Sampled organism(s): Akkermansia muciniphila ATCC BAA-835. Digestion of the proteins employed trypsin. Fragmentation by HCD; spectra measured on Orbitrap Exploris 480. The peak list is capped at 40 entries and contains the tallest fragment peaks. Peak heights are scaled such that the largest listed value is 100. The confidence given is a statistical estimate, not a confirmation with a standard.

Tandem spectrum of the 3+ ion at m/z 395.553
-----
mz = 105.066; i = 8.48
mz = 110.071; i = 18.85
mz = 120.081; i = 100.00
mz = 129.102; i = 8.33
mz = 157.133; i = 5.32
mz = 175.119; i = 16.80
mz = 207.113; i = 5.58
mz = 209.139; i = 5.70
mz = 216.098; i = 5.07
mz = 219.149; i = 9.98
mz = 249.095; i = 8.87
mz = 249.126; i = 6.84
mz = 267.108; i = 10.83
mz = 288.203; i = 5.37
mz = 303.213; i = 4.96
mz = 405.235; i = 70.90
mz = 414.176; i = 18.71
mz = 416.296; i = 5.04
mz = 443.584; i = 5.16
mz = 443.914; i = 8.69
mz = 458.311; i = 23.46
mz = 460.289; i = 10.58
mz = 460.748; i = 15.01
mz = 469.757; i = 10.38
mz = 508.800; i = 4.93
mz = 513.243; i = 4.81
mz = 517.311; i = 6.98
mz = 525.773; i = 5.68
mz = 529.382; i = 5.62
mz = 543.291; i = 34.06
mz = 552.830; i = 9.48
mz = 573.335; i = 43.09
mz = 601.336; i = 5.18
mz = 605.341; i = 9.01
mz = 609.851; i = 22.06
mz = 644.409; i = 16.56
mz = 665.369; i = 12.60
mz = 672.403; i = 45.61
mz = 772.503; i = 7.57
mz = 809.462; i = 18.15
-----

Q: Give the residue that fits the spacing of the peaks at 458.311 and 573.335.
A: A residue mass of 115.027, that of aspartate (D), matches the observed gap of 115.024.

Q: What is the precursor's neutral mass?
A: The neutral mass is 1183.637 Da, from (m/z − 1.00728) × 3.

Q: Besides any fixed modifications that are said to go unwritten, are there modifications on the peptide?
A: None to report.

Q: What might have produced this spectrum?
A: VFEHVDGILR
Confidence: 0.99
Next best: -

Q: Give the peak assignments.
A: [(175.119, "y1"), (288.203, "y2"), (458.311, "y4"), (573.335, "y5"), (672.403, "y6"), (809.462, "y7"), (405.235, "y7^2"), (469.757, "y8^2"), (543.291, "y9^2"), (513.243, "b4"), (460.748, "y8-H2O^2"), (219.149, "a2"), (267.108, "internal EH"), (414.176, "internal FEH"), (110.071, "imm. H"), (120.081, "imm. F")]
Likely co-fragmented peptide: FSQNANFKDLLKR (4+, m/z 395.97): y2 303.213, y3 416.296, y4 529.382, y5 644.409, y6 772.503